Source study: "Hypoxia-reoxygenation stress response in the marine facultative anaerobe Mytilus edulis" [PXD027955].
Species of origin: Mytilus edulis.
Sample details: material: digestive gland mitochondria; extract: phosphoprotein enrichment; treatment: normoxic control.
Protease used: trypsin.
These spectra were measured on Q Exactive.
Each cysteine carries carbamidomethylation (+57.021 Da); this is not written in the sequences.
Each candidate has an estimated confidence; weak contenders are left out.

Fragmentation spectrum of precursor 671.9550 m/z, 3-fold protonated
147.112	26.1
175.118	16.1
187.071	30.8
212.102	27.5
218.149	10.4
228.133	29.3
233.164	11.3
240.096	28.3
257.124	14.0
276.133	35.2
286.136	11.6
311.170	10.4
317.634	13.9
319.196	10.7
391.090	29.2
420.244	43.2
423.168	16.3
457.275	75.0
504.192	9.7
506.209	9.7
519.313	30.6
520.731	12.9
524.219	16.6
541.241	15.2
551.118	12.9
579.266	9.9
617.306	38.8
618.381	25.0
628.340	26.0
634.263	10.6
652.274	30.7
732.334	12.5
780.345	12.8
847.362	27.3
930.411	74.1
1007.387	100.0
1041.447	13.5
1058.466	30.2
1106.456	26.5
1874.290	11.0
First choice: FQM(ox)TQQQVCDDCPNVK
Chance of being right: 0.99
Modifications: oxidation on M3 | Theoretical neutral mass: 2012.8390 Da | Mass error: +2.1 ppm | Explained intensity: 57% | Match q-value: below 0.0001 | Species: Mytilus edulis | Observed mass: 2012.843 Da | Residues whose order the peaks leave open: F1-Q2, P13-V15
Fragment matches:
y1: 147.112
internal PN: 212.102
internal QV: 228.133
internal QQ: 257.124
b2: 276.133
internal PNV: 311.170
internal CDD: 391.090
b3: 423.168
y4: 457.275
y8 2+: 504.192
b4-H2O: 506.209
b4: 524.219
internal CDDC: 551.118
y5: 617.306
b5-H2O: 634.263
b5: 652.274
y6: 732.334
b6: 780.345
y7: 847.362
y8: 1007.387
y9: 1106.456